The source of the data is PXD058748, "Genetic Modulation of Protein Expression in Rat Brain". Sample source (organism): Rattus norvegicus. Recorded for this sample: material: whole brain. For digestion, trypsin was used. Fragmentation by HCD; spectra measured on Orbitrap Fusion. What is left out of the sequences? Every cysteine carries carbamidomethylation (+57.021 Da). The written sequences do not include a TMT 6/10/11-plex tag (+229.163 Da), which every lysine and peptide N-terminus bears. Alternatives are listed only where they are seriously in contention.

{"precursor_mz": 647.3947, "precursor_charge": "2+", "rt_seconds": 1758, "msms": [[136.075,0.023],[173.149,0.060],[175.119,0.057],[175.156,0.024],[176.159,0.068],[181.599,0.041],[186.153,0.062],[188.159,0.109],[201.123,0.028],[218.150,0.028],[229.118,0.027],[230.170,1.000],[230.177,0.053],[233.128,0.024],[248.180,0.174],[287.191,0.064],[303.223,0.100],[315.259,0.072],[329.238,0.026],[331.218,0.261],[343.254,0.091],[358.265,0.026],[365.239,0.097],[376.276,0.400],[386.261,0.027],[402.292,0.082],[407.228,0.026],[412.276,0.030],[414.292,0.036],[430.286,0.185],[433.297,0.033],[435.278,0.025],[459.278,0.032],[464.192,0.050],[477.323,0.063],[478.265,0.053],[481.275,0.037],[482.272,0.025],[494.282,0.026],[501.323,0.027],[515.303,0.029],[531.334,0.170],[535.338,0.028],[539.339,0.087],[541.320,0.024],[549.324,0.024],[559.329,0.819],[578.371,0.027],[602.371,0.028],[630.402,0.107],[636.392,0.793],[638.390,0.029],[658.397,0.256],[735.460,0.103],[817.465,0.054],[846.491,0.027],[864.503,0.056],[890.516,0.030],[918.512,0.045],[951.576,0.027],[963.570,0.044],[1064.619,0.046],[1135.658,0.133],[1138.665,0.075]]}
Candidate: TVEVPYK
Match probability: 99%
Mods: only the fixed ones; Theoretical neutral mass: 1292.7746 Da; Mass error: +0.2 ppm; Matched intensity: 71%; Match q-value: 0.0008; Source protein: GMP reductase 1 (Gmpr, Q9Z244); Location: 292-298; Measured neutral mass: 1292.775 Da; Order not shown by the fragments: none
Matched peaks: 376.276: y1; 539.339: y2; 636.392: y3; 735.460: y4; 864.503: y5; 963.570: y6; 331.218: b1; 430.286: b2; 559.329: b3; 658.397: b4; 918.512: b6; 358.265: y1-H2O; 846.491: y5-H2O; 412.276: b2-H2O; 541.320: b3-H2O; 303.223: a1; 402.292: a2; 531.334: a3; 630.402: a4; 890.516: a6; 638.390: p-H2O 2+; 201.123: int. VE-CO; 229.118: int. VE; 136.075: immonium Y; 230.170: whole tag